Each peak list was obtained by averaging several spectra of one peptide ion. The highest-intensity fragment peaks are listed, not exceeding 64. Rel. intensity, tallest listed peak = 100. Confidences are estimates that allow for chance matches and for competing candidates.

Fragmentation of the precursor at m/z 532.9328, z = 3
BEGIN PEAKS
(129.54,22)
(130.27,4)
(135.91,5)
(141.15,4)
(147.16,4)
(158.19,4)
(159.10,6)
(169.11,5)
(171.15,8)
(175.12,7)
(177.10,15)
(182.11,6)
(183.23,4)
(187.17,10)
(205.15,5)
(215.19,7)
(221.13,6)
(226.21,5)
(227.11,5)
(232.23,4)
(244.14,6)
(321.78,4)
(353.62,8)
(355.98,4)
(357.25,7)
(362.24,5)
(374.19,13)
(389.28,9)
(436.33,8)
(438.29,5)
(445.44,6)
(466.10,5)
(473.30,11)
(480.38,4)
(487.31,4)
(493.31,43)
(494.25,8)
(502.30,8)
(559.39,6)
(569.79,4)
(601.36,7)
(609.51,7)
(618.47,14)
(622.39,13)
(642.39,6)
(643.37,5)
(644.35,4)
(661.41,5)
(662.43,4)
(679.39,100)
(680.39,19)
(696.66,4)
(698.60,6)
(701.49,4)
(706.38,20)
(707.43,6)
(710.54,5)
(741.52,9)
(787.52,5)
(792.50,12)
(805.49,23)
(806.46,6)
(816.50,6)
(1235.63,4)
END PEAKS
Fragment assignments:
mz,ion
175.12,y1 +R
232.23,y2 +G
436.33,y4 +GF
493.31,y5 +G
622.39,y6 +E
679.39,y7 +G
792.50,y8 +L
205.15,b2 +GF
559.39,b5 +KPE
706.38,b6 +M[Oxidation]
353.62,b6^2
805.49,b7 +V
215.19,y2-NH3
362.24,y3-NH3
661.41,y7-H2O
187.17,b2-H2O
787.52,b7-H2O
177.10,a2
494.25,y5 isotope
680.39,y7 isotope
707.43,b6 isotope
806.46,b7 isotope
Putative peptide: GFKPEM[Oxidation]VLGEGGFGR (0.99)
Elemental formula: C71H109N19O21S; Intensity explained: 56%; Bonds covered: 10 of 14

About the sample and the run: organism=Zea mays. The fragments were produced by HCD. MS2 resolution: low (0.5 m/z tolerance).